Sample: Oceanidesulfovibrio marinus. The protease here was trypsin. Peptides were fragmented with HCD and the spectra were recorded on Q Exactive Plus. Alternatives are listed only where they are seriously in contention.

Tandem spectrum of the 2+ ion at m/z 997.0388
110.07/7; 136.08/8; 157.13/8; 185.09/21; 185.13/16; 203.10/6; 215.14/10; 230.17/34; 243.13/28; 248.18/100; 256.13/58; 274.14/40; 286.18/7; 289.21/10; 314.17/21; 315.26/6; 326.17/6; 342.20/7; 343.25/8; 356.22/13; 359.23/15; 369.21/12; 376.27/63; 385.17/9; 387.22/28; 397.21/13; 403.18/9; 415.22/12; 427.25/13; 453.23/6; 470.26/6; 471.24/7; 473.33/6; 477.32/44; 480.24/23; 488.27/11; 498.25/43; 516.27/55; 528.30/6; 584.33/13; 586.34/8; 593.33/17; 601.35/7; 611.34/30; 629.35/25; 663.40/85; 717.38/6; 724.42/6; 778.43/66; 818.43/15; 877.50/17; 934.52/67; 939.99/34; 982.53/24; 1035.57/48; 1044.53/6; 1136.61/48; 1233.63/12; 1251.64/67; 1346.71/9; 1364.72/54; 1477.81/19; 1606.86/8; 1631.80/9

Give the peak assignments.
376.27 y1 +K[TMT6plex]
477.32 y2 +T
663.40 y3 +W
778.43 y4 +D
877.50 y5 +V
934.52 y6 +G
1035.57 y7 +T
1136.61 y8 +T
1251.64 y9 +D
1364.72 y10 +L
1477.81 y11 +I
1606.86 y12 +E
203.10 b2 +TT
274.14 b3 +A
387.22 b4 +L
516.27 b5 +E
629.35 b6 +I
1233.63 y9-H2O
1346.71 y10-H2O
185.09 b2-H2O
256.13 b3-H2O
369.21 b4-H2O
498.25 b5-H2O
611.34 b6-H2O
724.42 b7-H2O
359.23 a4
488.27 a5
601.35 a6
157.13 internal AL-CO
185.13 internal AL
215.14 internal LE-CO
243.13 internal LE
286.18 internal TAL
314.17 internal ALE
342.20 internal ILD
356.22 internal LEI
415.22 internal TALE
427.25 internal ALEI
471.24 internal EILD
230.17 whole tag

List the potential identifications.
TTALEILDTTGVDWTK[TMT6plex] (very high)

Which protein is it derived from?
Small ribosomal subunit protein uS13 (rpsM, A0A6P1ZCU5), residues 28 to 43.

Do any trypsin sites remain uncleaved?
None.